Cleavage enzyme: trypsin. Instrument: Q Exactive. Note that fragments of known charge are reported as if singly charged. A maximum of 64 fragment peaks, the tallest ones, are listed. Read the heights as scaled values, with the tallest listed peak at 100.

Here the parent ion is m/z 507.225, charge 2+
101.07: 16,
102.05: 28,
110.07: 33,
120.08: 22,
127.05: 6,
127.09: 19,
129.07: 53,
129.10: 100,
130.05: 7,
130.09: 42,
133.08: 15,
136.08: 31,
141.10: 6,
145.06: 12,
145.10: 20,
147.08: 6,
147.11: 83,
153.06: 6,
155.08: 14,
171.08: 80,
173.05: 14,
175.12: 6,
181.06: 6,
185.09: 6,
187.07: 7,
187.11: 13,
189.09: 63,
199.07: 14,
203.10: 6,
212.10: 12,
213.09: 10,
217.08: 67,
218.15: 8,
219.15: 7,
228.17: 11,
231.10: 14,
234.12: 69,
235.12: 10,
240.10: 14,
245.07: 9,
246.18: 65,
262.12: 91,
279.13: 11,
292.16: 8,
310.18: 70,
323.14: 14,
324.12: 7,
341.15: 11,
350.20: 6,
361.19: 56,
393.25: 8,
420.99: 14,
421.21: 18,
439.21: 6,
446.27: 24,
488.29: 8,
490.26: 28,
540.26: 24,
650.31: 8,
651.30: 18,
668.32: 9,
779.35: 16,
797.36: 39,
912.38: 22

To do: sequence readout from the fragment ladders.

The neutral mass is 1012.435 Da for the 2+ precursor at m/z 507.225.

In the y series, reading runs from the C-terminus and begins at water plus a proton (19.018):
y1 147.11: +128.09 = K
y2 310.18: +163.07 = Y
y3 439.21: +129.03 = E
y4 540.26: +101.05 = T
y5 668.32: +128.06 = Q
y6 797.36: +129.04 = E
y7 912.38: +115.02 = D
Last y ion to whole peptide (MH+): 101.06 = T

The match is TDEQTEYK (calculated mass 1012.435 Da).

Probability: 0.99
Peak identities: 147.11 y1 +K, 310.18 y2 +Y, 439.21 y3 +E, 540.26 y4 +T, 668.32 y5 +Q, 797.36 y6 +E, 912.38 y7 +D, 217.08 b2 +TD, 129.10 y1-H2O, 130.09 y1-NH3, 292.16 y2-H2O, 421.21 y3-H2O, 262.12 y4-NH3(2+), 650.31 y5-H2O, 651.30 y5-NH3, 779.35 y6-H2O, 199.07 b2-H2O, 189.09 a2, 101.07 Imm-Q, 102.05 Imm-E, 136.08 Imm-Y